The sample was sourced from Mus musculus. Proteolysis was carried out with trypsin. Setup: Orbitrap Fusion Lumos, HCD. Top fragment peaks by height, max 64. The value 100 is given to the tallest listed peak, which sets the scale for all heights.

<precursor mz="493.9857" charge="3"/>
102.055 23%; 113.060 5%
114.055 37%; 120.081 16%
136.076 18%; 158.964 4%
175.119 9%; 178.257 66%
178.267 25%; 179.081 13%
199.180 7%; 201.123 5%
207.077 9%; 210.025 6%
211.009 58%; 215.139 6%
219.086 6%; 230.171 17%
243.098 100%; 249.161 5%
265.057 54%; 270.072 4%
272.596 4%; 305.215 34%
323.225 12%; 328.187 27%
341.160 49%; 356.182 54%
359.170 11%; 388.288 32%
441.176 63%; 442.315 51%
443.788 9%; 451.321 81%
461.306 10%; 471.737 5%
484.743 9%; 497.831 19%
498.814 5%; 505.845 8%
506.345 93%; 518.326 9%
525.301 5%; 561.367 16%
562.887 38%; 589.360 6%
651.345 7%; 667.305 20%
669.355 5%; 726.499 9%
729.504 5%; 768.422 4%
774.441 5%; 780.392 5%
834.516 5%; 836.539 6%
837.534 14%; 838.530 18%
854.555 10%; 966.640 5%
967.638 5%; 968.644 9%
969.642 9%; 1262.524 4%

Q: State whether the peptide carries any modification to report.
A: Yes. Mods: acetylation on the N-terminus, a TMTpro tag on K6 and a TMTpro tag on K7.

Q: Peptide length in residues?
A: Peptide length = 7 residues.

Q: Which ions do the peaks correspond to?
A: 451.321 [y1+ +K[+304.2071]]; 442.315 [y2++ +K[+304.2071]]; 506.345 [y3++ +Q]; 562.887 [y4++ +L]; 114.055 [b1+ +[+42.0106]-A]; 243.098 [b2+ +E]; 356.182 [b3+ +I]; 497.831 [y3-NH3++]; 328.187 [a3+]; 102.055 [Imm-E]; 305.215 [whole tag]

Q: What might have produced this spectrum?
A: [+42.0106]-AEILQK[+304.2071]K[+304.2071] (probable, 85%); [+42.0106]-AELIQK[+304.2071]K[+304.2071] (outside chance, 10%)
These differ only by I and L, which have the same mass.

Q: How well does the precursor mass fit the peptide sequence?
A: The deviation from the calculated m/z of 493.9845 is +2.4 ppm.

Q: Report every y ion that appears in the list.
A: y1, y2, y3 and y4.

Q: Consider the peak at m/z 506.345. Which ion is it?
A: m/z 506.345 is y3++: the last 3 residues (QKK), charge 2+.